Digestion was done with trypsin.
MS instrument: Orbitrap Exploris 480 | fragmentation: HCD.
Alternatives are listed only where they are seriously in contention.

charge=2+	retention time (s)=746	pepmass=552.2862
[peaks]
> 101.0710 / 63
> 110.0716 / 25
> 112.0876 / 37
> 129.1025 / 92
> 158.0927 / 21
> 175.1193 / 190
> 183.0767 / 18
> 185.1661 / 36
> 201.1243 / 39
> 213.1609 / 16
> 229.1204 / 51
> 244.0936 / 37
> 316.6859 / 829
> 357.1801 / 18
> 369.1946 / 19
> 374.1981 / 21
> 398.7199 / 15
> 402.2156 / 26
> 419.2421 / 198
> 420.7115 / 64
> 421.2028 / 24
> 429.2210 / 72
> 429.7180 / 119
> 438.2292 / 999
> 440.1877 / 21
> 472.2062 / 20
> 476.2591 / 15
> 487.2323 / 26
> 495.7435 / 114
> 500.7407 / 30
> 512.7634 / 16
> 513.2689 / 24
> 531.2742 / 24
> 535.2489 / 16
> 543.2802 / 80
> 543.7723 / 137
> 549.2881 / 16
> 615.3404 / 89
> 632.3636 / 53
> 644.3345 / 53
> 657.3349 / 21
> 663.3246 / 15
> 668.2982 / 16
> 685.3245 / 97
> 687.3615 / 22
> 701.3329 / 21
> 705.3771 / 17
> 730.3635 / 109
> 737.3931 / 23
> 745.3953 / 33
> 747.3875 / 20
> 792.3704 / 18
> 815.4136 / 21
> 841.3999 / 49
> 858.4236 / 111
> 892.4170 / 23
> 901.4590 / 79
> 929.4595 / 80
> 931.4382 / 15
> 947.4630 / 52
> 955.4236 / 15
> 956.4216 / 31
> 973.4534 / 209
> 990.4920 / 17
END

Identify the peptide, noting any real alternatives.
IDQDGRPFR (very strong, 99%)

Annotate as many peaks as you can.
* 175.1193 = y1
* 419.2421 = y3
* 632.3636 = y5
* 316.6859 = y5++
* 747.3875 = y6
* 374.1981 = y6++
* 438.2292 = y7++
* 990.4920 = y8
* 495.7435 = y8++
* 229.1204 = b2
* 357.1801 = b3
* 472.2062 = b4
* 685.3245 = b6
* 929.4595 = b8
* 158.0927 = y1-NH3
* 402.2156 = y3-NH3
* 615.3404 = y5-NH3
* 730.3635 = y6-NH3
* 858.4236 = y7-NH3
* 429.2210 = y7-H2O++
* 429.7180 = y7-NH3++
* 973.4534 = y8-NH3
* 487.2323 = y8-NH3++
* 668.2982 = b6-NH3
* 201.1243 = a2
* 657.3349 = a6
* 901.4590 = a8
* 543.2802 = precursor-H2O++
* 543.7723 = precursor-NH3++
* 244.0936 = internal DQ
* 101.0710 = imm. Q
* 112.0876 = imm. R-NH3